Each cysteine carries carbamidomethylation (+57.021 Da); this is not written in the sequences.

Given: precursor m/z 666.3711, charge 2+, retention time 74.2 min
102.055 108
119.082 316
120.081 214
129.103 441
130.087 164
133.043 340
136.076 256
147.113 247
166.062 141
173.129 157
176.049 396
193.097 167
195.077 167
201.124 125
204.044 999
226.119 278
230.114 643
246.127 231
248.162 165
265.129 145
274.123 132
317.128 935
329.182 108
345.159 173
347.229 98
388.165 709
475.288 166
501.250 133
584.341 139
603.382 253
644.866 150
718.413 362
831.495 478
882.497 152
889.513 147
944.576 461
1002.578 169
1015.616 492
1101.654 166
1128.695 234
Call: [Carbamyl]-CLALLDKNLTK
Confidence in the match: probable, 90%
Runners-up: none
Mods: carbamylation on the N-terminus | Chemical formula: C57H102N16O18S | Monoisotopic mass: 1330.7279 Da | Share of listed intensity explained: 62% | Bonds covered: 9 of 10 | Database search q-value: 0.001 | Protein: 3-hydroxybutyryl-CoA dehydrogenase (hbd, P45364) | Position in protein: 39-49 | Species: Clostridioides difficile | Measured neutral mass: 1330.728 Da | Order not shown by the fragments: N8-L9
Peak identities: {"b1": 204.044, "b2": 317.128, "b3": 388.165, "y9": 1015.616, "y7": 831.495, "y8": 944.576, "y1-18": 129.103, "a1": 176.049, "y6": 718.413, "immonium C(cam)": 133.043, "y5": 603.382, "y1": 147.113, "y10": 1128.695, "y4": 475.288, "y2": 248.162, "y1-17": 130.087, "b4": 501.250, "internal NLT": 329.182}

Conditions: Species: Clostridioides difficile 630. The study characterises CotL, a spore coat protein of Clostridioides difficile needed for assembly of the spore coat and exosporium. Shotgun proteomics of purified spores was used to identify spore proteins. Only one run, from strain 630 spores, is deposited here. Recorded for this sample: strain: 630; material: spores; extract: total spore proteins, urea 8 M. The protease here was trypsin. Recorded with HCD fragmentation (instrument: Q Exactive HF).